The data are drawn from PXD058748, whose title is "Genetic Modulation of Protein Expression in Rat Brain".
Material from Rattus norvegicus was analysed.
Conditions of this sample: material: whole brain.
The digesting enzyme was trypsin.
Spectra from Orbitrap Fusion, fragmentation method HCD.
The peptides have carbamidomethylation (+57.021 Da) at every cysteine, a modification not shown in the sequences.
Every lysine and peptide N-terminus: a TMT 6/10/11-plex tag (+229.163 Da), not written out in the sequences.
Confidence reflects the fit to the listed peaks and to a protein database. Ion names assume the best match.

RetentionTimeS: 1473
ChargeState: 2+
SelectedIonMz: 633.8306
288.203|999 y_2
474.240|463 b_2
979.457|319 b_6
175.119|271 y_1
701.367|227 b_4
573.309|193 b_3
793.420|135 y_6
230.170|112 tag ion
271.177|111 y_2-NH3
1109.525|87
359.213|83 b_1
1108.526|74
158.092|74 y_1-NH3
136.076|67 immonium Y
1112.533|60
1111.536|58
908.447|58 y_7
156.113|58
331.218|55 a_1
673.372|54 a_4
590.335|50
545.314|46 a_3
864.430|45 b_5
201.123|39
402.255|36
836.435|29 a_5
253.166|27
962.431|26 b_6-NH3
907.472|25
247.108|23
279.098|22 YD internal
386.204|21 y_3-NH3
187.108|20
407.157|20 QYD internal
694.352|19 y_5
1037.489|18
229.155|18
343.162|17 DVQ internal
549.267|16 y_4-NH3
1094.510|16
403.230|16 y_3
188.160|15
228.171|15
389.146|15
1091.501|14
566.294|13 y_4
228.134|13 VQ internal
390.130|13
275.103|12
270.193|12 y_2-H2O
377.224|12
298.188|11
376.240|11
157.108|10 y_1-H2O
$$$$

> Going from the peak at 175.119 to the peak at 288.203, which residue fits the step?
The distance between the peaks is 113.084, which fits the residue mass of leucine or isoleucine (L/I), 113.084.

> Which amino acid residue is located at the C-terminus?
R, arginine.

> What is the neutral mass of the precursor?
(m/z − 1.00728) × 2 = 1265.647 Da.

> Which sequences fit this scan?
EDVQYDLR [99%]

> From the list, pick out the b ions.
b1, b2, b3, b4, b5 and b6.